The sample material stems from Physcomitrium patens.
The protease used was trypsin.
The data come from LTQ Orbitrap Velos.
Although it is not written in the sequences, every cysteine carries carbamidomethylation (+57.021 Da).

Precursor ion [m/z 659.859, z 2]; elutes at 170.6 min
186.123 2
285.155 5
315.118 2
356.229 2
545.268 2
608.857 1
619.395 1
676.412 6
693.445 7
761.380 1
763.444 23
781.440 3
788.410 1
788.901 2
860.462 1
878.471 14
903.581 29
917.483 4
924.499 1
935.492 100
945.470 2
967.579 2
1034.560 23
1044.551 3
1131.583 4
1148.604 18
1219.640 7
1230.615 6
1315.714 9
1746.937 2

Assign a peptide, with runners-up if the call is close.
VANVGDSGFVVVR
Confidence: almost certain, 99%

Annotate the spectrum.
619.395 [y5], 676.412 [y6 +G], 763.444 [y7 +S], 878.471 [y8 +D], 935.492 [y9 +G], 1034.560 [y10 +V], 1148.604 [y11 +N], 1219.640 [y12 +A], 285.155 [b3 +VAN], 356.229 [y3-NH3], 860.462 [y8-H2O], 917.483 [y9-H2O], 1131.583 [y11-NH3]

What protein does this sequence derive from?
Protein phosphatase (LOC112278040, A0A2K1ICB8), residues 341 to 353.

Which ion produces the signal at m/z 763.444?
m/z 763.444 = y7; the last 7 residues (SGFVVVR), charge 1+.